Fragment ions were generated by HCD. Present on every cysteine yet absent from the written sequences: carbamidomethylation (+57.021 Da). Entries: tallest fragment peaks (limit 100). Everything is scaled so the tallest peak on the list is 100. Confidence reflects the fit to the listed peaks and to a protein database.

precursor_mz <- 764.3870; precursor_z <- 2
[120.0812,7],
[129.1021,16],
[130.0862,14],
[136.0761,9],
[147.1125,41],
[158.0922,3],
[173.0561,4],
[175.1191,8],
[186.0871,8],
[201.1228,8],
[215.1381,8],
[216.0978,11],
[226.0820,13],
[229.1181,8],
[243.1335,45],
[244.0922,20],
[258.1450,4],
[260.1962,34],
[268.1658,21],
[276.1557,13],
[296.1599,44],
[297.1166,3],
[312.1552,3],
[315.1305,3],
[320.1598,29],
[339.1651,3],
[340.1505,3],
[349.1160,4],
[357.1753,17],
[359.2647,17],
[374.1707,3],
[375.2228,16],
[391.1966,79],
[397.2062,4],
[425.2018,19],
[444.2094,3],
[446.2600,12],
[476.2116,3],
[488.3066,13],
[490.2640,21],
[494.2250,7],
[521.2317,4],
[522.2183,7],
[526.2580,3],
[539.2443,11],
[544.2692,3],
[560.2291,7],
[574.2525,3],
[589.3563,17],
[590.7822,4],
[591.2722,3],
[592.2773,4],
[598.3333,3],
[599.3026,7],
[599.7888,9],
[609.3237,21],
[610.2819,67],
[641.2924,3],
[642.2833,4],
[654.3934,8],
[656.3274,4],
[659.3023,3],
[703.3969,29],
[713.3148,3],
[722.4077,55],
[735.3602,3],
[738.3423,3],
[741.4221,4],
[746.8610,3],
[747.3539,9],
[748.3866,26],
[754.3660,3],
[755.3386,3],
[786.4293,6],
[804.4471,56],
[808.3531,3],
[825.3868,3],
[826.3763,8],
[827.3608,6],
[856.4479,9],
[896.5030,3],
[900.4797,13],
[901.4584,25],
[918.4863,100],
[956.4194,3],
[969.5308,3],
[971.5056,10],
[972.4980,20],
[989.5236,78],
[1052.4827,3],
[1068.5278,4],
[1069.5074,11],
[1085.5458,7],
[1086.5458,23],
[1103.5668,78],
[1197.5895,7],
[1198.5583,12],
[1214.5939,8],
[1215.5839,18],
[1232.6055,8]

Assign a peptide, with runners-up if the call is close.
[-17.0265]-QALENANTNTEVLK, probability 0.99

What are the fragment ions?
129.1021 is y1-H2O+, 130.0862 is y1-NH3+, 147.1125 is y1+, 158.0922 is int NA-CO, 186.0871 is int NA, 201.1228 is int EV-CO, 215.1381 is int LE-CO, 216.0978 is int NT, 226.0820 is int EN-H2O, 229.1181 is int EV, 243.1335 is int LE, 244.0922 is int EN, 260.1962 is y2+, 268.1658 is a3+, 296.1599 is b3+, 297.1166 is int ENA-H2O, 315.1305 is int ENA, 339.1651 is int LEN-H2O, 357.1753 is int LEN, 359.2647 is y3+, 397.2062 is a4+, 425.2018 is b4+, 444.2094 is int NTEV, 488.3066 is y4+, 521.2317 is b5-H2O+, 522.2183 is b5-NH3+, 539.2443 is b5+, 589.3563 is y5+, 592.2773 is b6-H2O+, 610.2819 is b6+, 703.3969 is y6+, 786.4293 is y7-H2O+, 804.4471 is y7+, 808.3531 is b8-NH3+, 900.4797 is y8-H2O+, 901.4584 is y8-NH3+, 918.4863 is y8+, 971.5056 is y9-H2O+, 972.4980 is y9-NH3+, 989.5236 is y9+, 1086.5458 is y10-NH3+, 1103.5668 is y10+, 1214.5939 is y11-H2O+, 1215.5839 is y11-NH3+, 1232.6055 is y11+